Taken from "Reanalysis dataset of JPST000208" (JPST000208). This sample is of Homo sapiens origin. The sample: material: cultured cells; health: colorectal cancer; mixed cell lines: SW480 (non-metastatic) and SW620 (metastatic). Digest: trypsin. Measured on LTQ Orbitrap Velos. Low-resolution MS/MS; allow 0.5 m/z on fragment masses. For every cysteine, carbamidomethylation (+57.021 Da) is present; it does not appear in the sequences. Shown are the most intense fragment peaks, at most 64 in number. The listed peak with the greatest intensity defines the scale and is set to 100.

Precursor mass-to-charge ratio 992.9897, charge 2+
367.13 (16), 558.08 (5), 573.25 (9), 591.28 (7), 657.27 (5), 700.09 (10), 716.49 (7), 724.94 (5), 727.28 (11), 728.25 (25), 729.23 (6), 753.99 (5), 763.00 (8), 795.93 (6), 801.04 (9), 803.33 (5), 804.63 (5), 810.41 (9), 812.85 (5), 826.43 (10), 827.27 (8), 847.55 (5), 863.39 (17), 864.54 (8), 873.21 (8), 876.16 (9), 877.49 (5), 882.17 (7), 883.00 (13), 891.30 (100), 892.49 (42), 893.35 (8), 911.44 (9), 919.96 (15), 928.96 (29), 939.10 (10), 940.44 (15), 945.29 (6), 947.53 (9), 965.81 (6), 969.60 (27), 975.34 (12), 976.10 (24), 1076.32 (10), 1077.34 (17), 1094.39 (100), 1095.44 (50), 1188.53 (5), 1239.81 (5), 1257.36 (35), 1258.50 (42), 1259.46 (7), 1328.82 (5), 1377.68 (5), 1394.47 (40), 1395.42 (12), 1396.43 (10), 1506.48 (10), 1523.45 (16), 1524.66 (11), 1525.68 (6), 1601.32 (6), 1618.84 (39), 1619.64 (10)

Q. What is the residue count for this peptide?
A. 17 residues in total.

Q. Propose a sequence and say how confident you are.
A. AYVKEHYPNGVCTVYGK - 99%

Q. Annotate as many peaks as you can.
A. 367.13 -> y(3) | 727.28 -> y(6) | 1094.39 -> y(10) | 1257.36 -> y(11) | 1394.47 -> y(12) | 1523.45 -> y(13) | 876.16 -> y(15)++ | 591.28 -> b(5) | 728.25 -> b(6) | 891.30 -> b(7) | 1258.50 -> b(11) | 1618.84 -> b(14) | 919.96 -> b(16)++ | 1076.32 -> y(10)-H2O | 1077.34 -> y(10)-NH3 | 1377.68 -> y(12)-NH3 | 1506.48 -> y(13)-NH3 | 573.25 -> b(5)-H2O | 873.21 -> b(7)-H2O | 863.39 -> a(7) | 826.43 -> y(7) or y(14)++ | 729.23 -> b(6) isotope | 892.49 -> b(7) isotope | 1095.44 -> y(10) isotope | 1259.46 -> b(11) isotope | 1395.42 -> y(12) isotope | 1619.64 -> b(14) isotope